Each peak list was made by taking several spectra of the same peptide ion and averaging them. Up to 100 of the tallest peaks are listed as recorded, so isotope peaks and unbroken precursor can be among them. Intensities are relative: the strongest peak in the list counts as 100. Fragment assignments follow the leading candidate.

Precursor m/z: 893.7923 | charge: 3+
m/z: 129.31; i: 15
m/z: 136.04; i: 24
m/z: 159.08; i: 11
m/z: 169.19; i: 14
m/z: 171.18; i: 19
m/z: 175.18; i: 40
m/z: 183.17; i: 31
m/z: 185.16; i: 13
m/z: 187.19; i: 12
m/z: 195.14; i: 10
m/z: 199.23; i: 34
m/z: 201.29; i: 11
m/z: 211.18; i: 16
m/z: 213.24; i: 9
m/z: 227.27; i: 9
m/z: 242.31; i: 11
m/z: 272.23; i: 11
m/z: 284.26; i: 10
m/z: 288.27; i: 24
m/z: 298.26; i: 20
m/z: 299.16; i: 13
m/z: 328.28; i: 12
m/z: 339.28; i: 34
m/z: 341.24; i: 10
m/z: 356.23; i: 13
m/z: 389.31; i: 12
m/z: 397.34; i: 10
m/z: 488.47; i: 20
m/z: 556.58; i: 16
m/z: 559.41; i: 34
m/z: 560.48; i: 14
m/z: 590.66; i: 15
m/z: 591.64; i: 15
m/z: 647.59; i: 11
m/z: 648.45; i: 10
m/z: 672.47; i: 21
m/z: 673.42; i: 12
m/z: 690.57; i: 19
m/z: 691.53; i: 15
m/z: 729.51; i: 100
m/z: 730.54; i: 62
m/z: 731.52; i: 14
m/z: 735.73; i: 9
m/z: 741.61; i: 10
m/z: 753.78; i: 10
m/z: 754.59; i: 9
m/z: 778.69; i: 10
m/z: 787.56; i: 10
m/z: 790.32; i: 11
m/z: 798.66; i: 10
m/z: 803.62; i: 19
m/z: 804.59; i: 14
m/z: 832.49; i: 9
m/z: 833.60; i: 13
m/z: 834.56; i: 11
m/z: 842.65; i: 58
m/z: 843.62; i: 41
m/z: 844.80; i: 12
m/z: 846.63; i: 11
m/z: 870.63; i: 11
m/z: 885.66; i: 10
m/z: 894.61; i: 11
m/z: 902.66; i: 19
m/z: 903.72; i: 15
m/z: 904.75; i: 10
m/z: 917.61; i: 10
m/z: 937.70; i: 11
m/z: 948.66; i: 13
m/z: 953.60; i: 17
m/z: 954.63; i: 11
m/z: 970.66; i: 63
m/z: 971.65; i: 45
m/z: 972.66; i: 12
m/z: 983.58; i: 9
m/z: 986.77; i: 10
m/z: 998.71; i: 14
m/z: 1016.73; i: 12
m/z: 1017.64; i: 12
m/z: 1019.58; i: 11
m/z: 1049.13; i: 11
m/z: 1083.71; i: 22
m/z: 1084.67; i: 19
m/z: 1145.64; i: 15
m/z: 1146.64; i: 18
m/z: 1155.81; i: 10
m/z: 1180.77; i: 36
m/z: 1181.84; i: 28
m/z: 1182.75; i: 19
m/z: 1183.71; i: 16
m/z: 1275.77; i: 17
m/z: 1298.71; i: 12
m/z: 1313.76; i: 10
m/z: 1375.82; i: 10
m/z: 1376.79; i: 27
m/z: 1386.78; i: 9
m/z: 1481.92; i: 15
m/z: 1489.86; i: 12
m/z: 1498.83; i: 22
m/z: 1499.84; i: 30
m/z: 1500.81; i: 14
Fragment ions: 136.04 = imm(Y) | 169.19 = b2-H2O | 175.18 = y1 | 187.19 = b2 | 272.23 = y2-H2O | 284.26 = b3 | 389.31 = y3 | 488.47 = y4 | 559.41 = y5 | 560.48 = y5 13C | 672.47 = y6 | 673.42 = y6 13C | 729.51 = y7 | 833.60 = b8 | 842.65 = y8 | 843.62 = y8 13C | 846.63 = b16-H2O(2+) | 948.66 = b9 | 953.60 = y9-NH3 | 954.63 = y9-NH3 13C | 970.66 = y9 | 971.65 = y9 13C | 1019.58 = b10 | 1049.13 = y19(2+) | 1083.71 = y10 | 1084.67 = y10 13C | 1180.77 = y11 | 1181.84 = y11 13C | 1499.84 = b14 | 1500.81 = b14 13C
Peptide matches:
- VSPAIDHLDAYDSN[+0.9840]PLQLGLAVVDR 90%
- VSPAIDHLDAYDSNPLQ[+0.9840]LGLAVVDR 10%
Modifications: deamidation on N14
Chemical formula: C118H187N31O40
Calculated monoisotopic mass: 2678.3552 Da
Share of listed intensity explained: 43%
Cleavages seen: 16 of 24
Order taken from the database: V1-S2, A4-D6, H7-L8, Y11-N14, V23-D24

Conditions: Sample origin: Zea mays. Fragmentation type: HCD. Fragments were measured at unit resolution, so match them within 0.5 m/z.